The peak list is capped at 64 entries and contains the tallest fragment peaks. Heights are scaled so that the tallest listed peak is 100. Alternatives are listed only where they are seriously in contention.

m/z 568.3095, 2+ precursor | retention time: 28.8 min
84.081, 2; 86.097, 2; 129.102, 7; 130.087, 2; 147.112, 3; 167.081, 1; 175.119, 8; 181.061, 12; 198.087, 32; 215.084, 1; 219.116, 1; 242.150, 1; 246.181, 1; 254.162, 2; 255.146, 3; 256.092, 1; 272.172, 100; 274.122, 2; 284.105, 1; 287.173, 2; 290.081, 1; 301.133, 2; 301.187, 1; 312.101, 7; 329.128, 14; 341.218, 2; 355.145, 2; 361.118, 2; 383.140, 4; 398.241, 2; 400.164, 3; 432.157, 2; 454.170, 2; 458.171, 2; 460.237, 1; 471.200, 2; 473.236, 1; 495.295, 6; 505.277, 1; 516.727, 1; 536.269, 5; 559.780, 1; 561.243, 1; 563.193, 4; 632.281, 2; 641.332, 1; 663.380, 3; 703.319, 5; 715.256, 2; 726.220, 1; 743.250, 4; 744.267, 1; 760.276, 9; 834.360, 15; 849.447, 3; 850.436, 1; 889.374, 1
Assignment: (+57.02)-TKGEPAPPPGK
Confidence: 40%
Alternatives: another sequence or form (60%)
Peak identities: K-NH3 immonium 84.081, y1-H2O 129.102, y1-NH3 130.087, y1 147.112, b2 287.173, y3 301.187, y4 398.241, b4 473.236, y5 495.295, b6 641.332, y7 663.380, y9 849.447

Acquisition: The sample material stems from Homo sapiens. Sample conditions: material: anti-Flag immunoprecipitate from whole-cell lysate; extract: Flag affinity pull-down, SDS-PAGE gel bands. Proteins were cut into peptides with trypsin. Acquisition: HCD on Q Exactive HF.